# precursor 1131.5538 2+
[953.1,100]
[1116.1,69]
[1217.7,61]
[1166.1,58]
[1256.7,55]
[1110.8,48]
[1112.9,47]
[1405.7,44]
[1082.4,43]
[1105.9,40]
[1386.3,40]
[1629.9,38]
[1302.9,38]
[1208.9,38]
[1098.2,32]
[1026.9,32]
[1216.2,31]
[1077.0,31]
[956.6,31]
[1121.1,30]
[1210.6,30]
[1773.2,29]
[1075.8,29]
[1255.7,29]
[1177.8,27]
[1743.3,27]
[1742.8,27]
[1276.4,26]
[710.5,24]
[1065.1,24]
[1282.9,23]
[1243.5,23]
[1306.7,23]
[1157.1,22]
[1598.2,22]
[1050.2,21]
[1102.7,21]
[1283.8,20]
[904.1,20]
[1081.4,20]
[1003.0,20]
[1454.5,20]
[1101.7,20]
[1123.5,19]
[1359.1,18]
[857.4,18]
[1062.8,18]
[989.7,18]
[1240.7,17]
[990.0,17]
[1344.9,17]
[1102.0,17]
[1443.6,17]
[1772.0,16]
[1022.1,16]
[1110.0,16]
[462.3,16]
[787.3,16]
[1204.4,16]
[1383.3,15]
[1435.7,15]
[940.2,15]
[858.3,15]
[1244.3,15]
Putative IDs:
#1 (tmtpro)-GEAAWNNMQVFTFTWR	fairly high
Calculated monoisotopic mass: 2261.1012 Da; Share of listed intensity explained: 13%; Cleavages seen: 7 of 15; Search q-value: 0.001; Order taken from the database: G1-E2, N6-Q9, T12-F13, T14-R16
Fragment annotation:
* 462.3 = y3
* 710.5 = y5
* 857.4 = y6
* 956.6 = y7
* 1306.7 = b9
* 1405.7 = b10
* 1443.6 = y11
* 1629.9 = y12
* 1772.0 = y14

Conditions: The origin of the sample is Macaca mulatta. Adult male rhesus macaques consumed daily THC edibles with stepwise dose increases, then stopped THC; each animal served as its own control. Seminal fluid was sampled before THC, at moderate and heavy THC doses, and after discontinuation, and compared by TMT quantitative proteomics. Sample details: run type: fraction series; material: seminal fluid; mixed conditions: pre-THC, moderate THC, heavy THC and post-discontinuation samples plus pooled reference. Protease for the digest: trypsin. The mass spectrometer was Orbitrap Fusion. Low-resolution MS/MS; allow 0.5 m/z on fragment masses.